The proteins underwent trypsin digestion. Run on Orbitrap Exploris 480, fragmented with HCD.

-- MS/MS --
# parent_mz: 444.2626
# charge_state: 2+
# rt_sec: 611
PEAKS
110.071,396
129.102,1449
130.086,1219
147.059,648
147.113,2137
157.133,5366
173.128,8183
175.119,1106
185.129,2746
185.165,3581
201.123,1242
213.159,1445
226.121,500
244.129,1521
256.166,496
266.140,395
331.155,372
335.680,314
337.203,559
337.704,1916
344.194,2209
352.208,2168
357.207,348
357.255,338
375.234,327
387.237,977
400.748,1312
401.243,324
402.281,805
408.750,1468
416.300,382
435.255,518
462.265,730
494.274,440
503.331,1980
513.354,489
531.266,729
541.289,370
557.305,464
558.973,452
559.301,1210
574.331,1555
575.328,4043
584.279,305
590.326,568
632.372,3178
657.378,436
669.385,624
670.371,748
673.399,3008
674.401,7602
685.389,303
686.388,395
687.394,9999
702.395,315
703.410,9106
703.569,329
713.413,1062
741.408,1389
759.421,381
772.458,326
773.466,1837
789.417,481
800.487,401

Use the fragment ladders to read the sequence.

From precursor m/z 444.2626 and charge 2+, the neutral mass comes to 886.511 Da.

y ladder, starting at 19.018 for water plus a proton, read from the C-terminus:
y1 147.113: +128.095 = K
y3 357.255: +210.142 = a gap that fits L/I + P (order open)
y4 513.354: +156.099 = R
y? 687.394: +174.040 = a gap that fits A + C (order open)
y? 800.487: +113.093 = L/I
The gap from the last y ion to the whole peptide (MH+) is 87.03, which corresponds to S

b ladder as read from the N-terminus, with a proton (1.007) as the base:
b2 201.123: +200.116 = a gap that fits L/I + S, or T + V (order open)
b? 531.266: +330.143 = residues left unassigned
b? 741.408: +210.142 = a gap that fits L/I + P (order open)
Subtracting water and the last b ion from MH+: 128.10 = K

So far the sequence reads SL[174.040]R[210.142]K, with masses in place of the unread parts. I and L are not distinguished.

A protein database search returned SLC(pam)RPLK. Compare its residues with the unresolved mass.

C(pam) weighs 174.046, for the gap of 174.040.
PL weighs 210.137, for the gap of 210.142.
Total: 886.506 Da calculated, 886.511 Da from the precursor.

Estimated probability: 0.90
Peak identities:
147.113  y1
357.255  y3
513.354  y4
687.394  y5
800.487  y6
400.748  y6^2+
201.123  b2
531.266  b4
266.140  b4^2+
741.408  b6
129.102  y1-18
130.086  y1-17
670.371  y5-17
173.128  a2
713.413  a6
435.255  p-18^2+
541.289  LC(pam)RP internal